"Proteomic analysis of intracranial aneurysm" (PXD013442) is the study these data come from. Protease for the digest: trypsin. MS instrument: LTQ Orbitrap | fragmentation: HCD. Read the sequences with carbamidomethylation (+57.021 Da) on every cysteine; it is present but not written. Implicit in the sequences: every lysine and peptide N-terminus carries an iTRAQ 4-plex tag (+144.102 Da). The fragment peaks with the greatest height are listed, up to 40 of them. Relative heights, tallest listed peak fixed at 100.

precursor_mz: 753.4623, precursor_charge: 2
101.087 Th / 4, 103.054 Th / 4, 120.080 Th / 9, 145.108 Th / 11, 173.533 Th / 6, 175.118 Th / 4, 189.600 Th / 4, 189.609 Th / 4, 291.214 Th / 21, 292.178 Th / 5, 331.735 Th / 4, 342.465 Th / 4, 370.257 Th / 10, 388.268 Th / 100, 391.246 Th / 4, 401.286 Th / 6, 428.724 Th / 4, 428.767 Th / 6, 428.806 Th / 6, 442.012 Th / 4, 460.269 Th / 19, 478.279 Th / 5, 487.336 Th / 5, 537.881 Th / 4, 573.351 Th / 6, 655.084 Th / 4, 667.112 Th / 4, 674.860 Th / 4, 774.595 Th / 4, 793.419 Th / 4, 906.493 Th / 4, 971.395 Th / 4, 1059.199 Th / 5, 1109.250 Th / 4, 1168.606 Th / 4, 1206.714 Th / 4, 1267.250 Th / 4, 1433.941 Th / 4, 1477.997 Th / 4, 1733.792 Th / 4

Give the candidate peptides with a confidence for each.
FVSISDLLVPK, very high, 99%

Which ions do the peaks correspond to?
Imm-F	120.080
intact tag	145.108
y1	291.214
b1	292.178
y2-18	370.257
y2	388.268
b2	391.246
b3-18	460.269
b3	478.279
y3	487.336
b4-18	573.351
b6	793.419

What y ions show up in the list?
y1, y2 and y3.

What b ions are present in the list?
b1, b2, b3 and b6.

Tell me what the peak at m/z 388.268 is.
Peak m/z 388.268 -> y2: the last 2 residues (PK), charge 1+.